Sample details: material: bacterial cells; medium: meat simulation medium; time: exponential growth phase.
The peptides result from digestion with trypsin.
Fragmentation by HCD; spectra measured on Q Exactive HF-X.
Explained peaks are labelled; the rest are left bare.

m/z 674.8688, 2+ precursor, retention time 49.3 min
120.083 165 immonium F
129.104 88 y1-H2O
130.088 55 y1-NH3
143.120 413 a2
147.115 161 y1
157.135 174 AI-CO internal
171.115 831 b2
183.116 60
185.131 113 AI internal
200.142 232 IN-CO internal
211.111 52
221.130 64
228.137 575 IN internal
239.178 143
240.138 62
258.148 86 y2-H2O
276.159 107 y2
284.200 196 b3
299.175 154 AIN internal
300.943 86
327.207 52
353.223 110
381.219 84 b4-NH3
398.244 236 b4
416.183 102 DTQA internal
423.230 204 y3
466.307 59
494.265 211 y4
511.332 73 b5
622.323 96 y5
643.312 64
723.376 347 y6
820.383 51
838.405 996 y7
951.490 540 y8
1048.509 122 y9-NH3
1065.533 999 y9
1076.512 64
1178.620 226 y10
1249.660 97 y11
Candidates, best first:
- VAINIDTQAFEK, probability 99%
Chemical formula: C60H97N15O20 | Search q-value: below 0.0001 | Observed mass: 1347.723 Da | Order taken from the database: none